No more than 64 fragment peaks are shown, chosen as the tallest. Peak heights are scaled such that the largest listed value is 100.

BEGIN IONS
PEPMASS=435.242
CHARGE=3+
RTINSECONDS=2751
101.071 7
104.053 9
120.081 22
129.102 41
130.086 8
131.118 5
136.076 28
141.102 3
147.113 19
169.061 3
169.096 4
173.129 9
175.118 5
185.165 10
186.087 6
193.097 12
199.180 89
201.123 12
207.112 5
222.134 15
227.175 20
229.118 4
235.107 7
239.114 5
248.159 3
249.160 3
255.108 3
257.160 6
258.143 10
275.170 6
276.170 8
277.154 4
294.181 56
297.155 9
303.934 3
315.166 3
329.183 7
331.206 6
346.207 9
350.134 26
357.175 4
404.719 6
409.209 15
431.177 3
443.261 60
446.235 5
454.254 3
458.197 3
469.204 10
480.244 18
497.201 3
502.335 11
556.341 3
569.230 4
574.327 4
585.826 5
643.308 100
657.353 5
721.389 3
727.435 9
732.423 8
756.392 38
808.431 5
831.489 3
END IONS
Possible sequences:
  KEKQELSSVQK (30%)
  AGGTWLGISTRGK (10%)
  anything else (60%)
The fragments do not clearly separate these candidates.
Annotation, taking the likeliest candidate: 101.071 is imm(Q); 129.102 is y1-H2O; 130.086 is y1-NH3; 147.113 is y1; 222.134 is y4-H2O 2+; 257.160 is y2-H2O; 258.143 is b2; 275.170 is y2; 443.261 is y4-H2O
Apparently also in the isolation window: ILYADFK, charge 2, m/z 435.24; its peaks: 227.175 is b2; 294.181 is y2; 409.209 is y3; 480.244 is y4; 643.308 is y5; 756.392 is y6

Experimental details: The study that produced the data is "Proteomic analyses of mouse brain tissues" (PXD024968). Taxonomy: Mus musculus. The peptides result from digestion with trypsin. Run on Q Exactive HF, fragmented with HCD.